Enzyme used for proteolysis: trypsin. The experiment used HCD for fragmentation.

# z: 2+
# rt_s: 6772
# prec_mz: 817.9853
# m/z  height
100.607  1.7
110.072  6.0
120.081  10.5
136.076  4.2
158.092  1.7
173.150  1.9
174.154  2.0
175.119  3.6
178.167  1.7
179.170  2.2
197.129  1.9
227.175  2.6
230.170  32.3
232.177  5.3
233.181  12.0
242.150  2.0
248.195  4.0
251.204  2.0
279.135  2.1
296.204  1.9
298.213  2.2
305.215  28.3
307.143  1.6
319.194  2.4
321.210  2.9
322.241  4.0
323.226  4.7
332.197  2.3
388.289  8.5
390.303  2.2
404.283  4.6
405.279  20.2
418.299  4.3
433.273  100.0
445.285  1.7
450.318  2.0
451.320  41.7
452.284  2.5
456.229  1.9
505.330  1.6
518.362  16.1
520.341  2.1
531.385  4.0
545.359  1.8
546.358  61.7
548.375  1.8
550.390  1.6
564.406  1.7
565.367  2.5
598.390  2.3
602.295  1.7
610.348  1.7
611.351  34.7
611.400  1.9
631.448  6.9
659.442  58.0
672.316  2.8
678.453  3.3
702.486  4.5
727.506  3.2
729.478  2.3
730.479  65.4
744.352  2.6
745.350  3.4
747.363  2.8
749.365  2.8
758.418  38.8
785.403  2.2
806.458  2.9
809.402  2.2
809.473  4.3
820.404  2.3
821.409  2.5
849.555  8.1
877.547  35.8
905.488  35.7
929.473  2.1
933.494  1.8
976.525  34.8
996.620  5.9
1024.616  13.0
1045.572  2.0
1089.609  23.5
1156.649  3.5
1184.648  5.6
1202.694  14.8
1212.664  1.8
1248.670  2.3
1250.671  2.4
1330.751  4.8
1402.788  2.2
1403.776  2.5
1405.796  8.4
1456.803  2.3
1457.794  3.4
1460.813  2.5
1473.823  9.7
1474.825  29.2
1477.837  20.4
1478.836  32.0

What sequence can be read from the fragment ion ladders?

Converting the precursor at m/z 817.9853 (2+) to neutral mass gives 1633.956 Da.

The y series is read from the C-terminus and starts from water plus a proton (19.018):
y1 451.320: +432.302 = K(+304.21)
y2 611.351: +160.031 = C(+57.02)
y3 758.418: +147.067 = F
y4 905.488: +147.070 = F
y5 976.525: +71.037 = A
y6 1089.609: +113.084 = L/I
y7 1202.694: +113.085 = L/I
Remainder from the last y ion to MH+: 432.27 = Q with the terminal +304.21

The b ions, taken from the N-terminus, build up from a proton (1.007):
b1 433.273: +432.266 = Q with the terminal +304.21
b2 546.358: +113.085 = L/I
b3 659.442: +113.084 = L/I
b4 730.479: +71.037 = A
b5 877.547: +147.068 = F
b6 1024.616: +147.069 = F
b7 1184.648: +160.032 = C(+57.02)
End of the b ladder to MH+ - H2O: 432.30 = K(+304.21)

The peptide comes out as [TMTpro]-QILAFFC[Carbamidomethyl]K[TMTpro], calculated mass 1633.951 Da. Caveat: nothing in these steps tells L from I.

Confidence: 99%
Assigned peaks: 451.320 (y1); 611.351 (y2); 758.418 (y3); 905.488 (y4); 976.525 (y5); 1089.609 (y6); 1202.694 (y7); 433.273 (b1); 546.358 (b2); 659.442 (b3); 730.479 (b4); 877.547 (b5); 1024.616 (b6); 1184.648 (b7); 405.279 (a1); 518.362 (a2); 631.448 (a3); 702.486 (a4); 849.555 (a5); 996.620 (a6); 1156.649 (a7); 809.473 (prec-NH3++); 227.175 (internal IL); 298.213 (internal ILA); 332.197 (internal LAF); 120.081 (immonium F); 305.215 (tag ion)